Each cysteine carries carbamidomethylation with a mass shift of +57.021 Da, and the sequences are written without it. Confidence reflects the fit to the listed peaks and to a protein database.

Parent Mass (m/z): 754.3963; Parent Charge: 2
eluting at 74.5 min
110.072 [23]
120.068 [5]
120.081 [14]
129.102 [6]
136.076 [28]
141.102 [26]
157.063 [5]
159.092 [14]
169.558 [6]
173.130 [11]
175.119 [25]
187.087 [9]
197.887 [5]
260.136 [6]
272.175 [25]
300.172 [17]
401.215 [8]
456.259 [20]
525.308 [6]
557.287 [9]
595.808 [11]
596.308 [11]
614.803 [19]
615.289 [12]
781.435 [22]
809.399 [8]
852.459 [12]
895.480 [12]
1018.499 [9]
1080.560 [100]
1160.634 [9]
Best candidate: LWQPMAPNQGLPR
ID confidence: very high
Other candidates: none
PTMs: none
Molecular formula: C68H106N20O17S
Share of listed intensity explained: 46%
Backbone bonds with an ion: 6 of 12
Residues the ladder does not order: L1-W2, P4-M5, P7-L11
Identified fragments:
110.072 [23] [?]
120.068 [5] [?]
120.081 [14] [?]
129.102 [6] [?]
136.076 [28] [?]
141.102 [26] [?]
157.063 [5] [?]
159.092 [14] [immonium W]
169.558 [6] [?]
173.130 [11] [?]
175.119 [25] [y1]
187.087 [9] [?]
197.887 [5] [?]
260.136 [6] [?]
272.175 [25] [y2]
300.172 [17] [b2]
401.215 [8] [?]
456.259 [20] [?]
525.308 [6] [?]
557.287 [9] [?]
595.808 [11] [?]
596.308 [11] [y11-NH3^2]
614.803 [19] [?]
615.289 [12] [?]
781.435 [22] [y7]
809.399 [8] [?]
852.459 [12] [y8]
895.480 [12] [?]
1018.499 [9] [?]
1080.560 [100] [y10]
1160.634 [9] [?]

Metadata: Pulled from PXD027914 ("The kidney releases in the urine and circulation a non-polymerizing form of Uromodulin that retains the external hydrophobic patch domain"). The sample material stems from Homo sapiens. Conditions of this sample: material: urine; method: Orbitrap Exploris 480, FAIMS 3 compensation voltages, 180 min gradient. Protease for the digest: trypsin. MS/MS fragmentation: HCD.